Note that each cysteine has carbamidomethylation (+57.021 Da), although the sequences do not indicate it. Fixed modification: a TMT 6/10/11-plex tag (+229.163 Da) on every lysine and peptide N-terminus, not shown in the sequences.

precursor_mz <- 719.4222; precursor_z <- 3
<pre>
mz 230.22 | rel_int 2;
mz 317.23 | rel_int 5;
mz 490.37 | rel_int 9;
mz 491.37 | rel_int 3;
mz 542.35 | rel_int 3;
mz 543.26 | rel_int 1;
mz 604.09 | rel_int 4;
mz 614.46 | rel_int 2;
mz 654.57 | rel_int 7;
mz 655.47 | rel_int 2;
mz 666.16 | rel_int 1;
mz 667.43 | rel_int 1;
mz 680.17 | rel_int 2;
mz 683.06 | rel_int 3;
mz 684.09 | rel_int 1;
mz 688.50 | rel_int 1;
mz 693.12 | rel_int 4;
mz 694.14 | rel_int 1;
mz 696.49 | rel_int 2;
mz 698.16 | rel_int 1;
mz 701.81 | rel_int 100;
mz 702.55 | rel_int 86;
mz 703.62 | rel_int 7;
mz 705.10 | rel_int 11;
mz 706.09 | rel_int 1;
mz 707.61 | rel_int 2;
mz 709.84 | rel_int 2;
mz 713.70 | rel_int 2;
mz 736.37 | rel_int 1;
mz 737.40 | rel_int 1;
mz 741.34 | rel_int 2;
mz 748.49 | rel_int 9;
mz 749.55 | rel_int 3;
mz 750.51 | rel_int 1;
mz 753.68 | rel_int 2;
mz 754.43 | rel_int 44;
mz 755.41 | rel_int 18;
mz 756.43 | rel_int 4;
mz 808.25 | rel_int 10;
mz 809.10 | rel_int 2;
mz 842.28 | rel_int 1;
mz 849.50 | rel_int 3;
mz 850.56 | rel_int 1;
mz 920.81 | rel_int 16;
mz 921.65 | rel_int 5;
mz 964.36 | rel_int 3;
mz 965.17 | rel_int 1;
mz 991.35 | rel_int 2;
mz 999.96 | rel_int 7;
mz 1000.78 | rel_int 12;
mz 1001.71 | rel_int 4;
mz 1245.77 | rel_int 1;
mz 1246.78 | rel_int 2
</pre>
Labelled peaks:
- 748.49: y5
- 849.50: y6 +T
- 604.09: y7²⁺ +K
- 701.81: y9²⁺ +PV
- 808.25: y11²⁺ +PD
- 920.81: y13²⁺ +PQ
- 317.23: b1 +S
- 542.35: b3 +PQ
- 754.43: b5 +PD
- 654.57: b8²⁺ +PVK
- 705.10: b9²⁺ +T
- 693.12: y9-H2O²⁺
- 713.70: parent-H2O³⁺
- 543.26: b3 13C
- 749.55: y5 13C
- 755.41: b5 13C
- 850.56: y6 13C
Top candidate: SPQPDPVKTPTSSK, 99%
PTMs: only the fixed ones
Formula: C87[13C]12H165N20[15N]3O29
Theoretical neutral mass: 2155.2457 Da
Precursor mass error: -0.4 ppm
Backbone bonds with an ion: 6 of 13
Measured neutral mass: 2155.245 Da

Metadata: The sample comes from Homo sapiens. Digestion was done with trypsin. Note that the data were acquired on Orbitrap Fusion with CID fragmentation. Fragment m/z values are accurate only to about 0.5.